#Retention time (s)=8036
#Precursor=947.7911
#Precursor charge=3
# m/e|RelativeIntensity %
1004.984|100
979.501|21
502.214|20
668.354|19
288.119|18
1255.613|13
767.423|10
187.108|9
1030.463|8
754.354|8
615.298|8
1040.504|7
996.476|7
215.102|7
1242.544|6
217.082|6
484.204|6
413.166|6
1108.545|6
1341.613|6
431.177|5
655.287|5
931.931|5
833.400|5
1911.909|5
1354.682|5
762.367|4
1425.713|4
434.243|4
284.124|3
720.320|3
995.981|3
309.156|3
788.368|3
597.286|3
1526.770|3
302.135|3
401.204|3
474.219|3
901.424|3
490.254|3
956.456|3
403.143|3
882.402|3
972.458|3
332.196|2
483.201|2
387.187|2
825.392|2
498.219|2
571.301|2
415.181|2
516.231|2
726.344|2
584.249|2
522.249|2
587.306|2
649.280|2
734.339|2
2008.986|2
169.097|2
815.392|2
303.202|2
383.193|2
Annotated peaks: y3 = 303.202, y4 = 434.243, y5 = 571.301, y6 = 668.354, y7 = 767.423, y9 = 979.501, y9^2 = 490.254, y10 = 1108.545, y11 = 1255.613, y12 = 1354.682, y13 = 1425.713, y14 = 1526.770, y17 = 1911.909, y17^2 = 956.456, y18^2 = 1004.984, y19^2 = 1040.504, b2 = 215.102, b3 = 302.135, b4 = 431.177, b5 = 502.214, b6 = 615.298, b7 = 762.367, b8 = 833.400, y18-H2O^2 = 995.981, y18-NH3^2 = 996.476, b3-H2O = 284.124, b4-H2O = 413.166, b5-H2O = 484.204, b6-H2O = 597.286, b8-H2O = 815.392, a2 = 187.108, a5 = 474.219, a6 = 587.306, internal AP = 169.097, internal SE = 217.082, internal SEA = 288.119, internal PPN = 309.156, internal AIF = 332.196, internal VSEA = 387.187, internal SEAI = 401.204, internal PPNC[Propionamide] = 483.201, internal PHMGV = 522.249, internal PPNC[Propionamide]T = 584.249, internal PPNC[Propionamide]TA = 655.287
ID: DVSEAIFAPPNC[Propionamide]TAVFEPDVPHMGVK [more likely than not]
Neutral mass: 2840.351 Da

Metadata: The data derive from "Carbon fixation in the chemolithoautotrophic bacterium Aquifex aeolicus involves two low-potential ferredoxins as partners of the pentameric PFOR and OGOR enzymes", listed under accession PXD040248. Organism of origin: Aquifex aeolicus. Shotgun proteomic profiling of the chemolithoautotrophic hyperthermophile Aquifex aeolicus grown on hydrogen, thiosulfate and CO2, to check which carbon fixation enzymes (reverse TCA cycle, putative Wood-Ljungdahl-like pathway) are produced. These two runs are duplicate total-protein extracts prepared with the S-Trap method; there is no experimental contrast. Sample conditions: strain: VF5; material: cells; medium: SME mineral medium with H2/CO2 and thiosulfate; time: late exponential phase; extract: soluble fraction. Proteins were subjected to digestion with trypsin. The spectra come from Q Exactive, and fragmentation was by HCD.